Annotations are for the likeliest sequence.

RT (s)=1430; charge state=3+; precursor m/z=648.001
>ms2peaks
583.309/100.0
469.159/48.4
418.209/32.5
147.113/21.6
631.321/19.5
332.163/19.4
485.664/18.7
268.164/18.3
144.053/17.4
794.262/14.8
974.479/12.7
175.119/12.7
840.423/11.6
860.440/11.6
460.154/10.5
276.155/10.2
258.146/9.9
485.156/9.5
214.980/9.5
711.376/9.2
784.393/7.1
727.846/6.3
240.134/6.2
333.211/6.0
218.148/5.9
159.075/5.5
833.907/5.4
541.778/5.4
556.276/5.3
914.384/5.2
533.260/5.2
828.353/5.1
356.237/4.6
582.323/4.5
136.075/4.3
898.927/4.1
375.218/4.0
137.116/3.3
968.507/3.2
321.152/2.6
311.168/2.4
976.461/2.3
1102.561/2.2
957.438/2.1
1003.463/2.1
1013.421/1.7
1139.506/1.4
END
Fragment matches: {"147.113": "y1 +K", "276.155": "y2 +E", "375.218": "y3 +V", "860.440": "y8", "974.479": "y9 +N", "1102.561": "y10 +K", "356.237": "b3 +RKA", "711.376": "b6 +PEE", "840.423": "b7 +E", "968.507": "b8 +K", "541.778": "b9++ +N", "727.846": "b13++", "784.393": "b14++ +L", "833.907": "b15++ +V", "258.146": "y2-H2O", "957.438": "y9-NH3", "218.148": "b4-H2O++", "533.260": "b9-NH3++"}
Top hit: RKAPEEEKNGGEELVEK (confidence 0.99)
Chemical formula: C81H136N24O31 | Calculated monoisotopic mass: 1940.9803 Da | Matched intensity: 26% | Bonds covered: 9 of 16 | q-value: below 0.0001 | Source protein: Integrin-linked kinase-associated serine/threonine phosphatase 2C (Ilkap, Q8R0F6) | Protein positions: 79-95 | Organism: Mus musculus | Residues the ladder does not order: R1-A3, P4-E6, G10-E13

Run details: Sample species: Mus musculus. Sample conditions: material: nuclear extract; extract: GFP-trap immunoprecipitate. Peptides were produced with trypsin as the protease. Fragmentation: HCD; instrument: Q Exactive HF-X.